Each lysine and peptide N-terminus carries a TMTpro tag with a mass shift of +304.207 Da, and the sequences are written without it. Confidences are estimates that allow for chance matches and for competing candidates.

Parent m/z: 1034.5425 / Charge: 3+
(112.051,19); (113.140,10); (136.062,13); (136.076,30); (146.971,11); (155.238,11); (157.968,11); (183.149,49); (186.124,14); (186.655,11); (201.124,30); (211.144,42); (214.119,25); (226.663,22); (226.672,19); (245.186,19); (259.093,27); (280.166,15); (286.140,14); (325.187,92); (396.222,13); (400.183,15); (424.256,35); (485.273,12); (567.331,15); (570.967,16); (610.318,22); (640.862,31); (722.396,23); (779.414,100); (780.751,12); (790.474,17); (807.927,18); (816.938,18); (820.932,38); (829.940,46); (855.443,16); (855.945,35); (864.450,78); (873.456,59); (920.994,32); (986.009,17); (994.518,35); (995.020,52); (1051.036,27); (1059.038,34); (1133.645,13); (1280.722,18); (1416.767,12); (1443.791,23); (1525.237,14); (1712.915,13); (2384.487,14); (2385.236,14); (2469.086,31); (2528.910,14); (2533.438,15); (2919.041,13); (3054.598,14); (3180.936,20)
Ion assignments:
245.186 → y2+ +LI
790.474 → b4+
1133.645 → b7+ +IET
567.331 → b7++
1280.722 → b8+ +F
640.862 → b8++
1443.791 → b9+ +Y
722.396 → b9++
779.414 → b10++ +N
829.940 → b11++ +T
873.456 → b12++ +S
994.518 → b14++ +IE
1059.038 → b15++ +E
820.932 → b11-H2O++
864.450 → b12-H2O++
920.994 → b13-H2O++
986.009 → b14-NH3++
183.149 → internal PL-CO
186.124 → internal NV-CO
201.124 → internal SI
211.144 → internal PL
214.119 → internal NV
259.093 → internal EE
286.140 → internal VAD
325.187 → internal PLN
400.183 → internal NVAD
424.256 → internal PLNV
610.318 → internal PLNVAD
136.076 → immonium Y
995.020 → b14++ isotope
Rank 1: TLRDIETFYNTSIEEMPLNVADLI, probability 90%
PTMs: only the fixed ones
Elemental formula: C132[13C]7H222N30[15N]2O45S
Theoretical neutral mass: 3100.5963 Da
Precursor error: +3.0 ppm
Matched intensity: 68%
Bond coverage: 10 of 23
From protein: Eukaryotic initiation factor 4A-I (EIF4A1, P60842)
Residues: 383-406
Neutral mass: 3100.606 Da

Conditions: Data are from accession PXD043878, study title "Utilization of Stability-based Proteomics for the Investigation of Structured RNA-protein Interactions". Material from Homo sapiens was analysed. Experimental condition: strain: LNCaP; material: nuclear lysate. Digest: trypsin. Acquisition details: instrument Orbitrap Exploris 480, fragmentation HCD.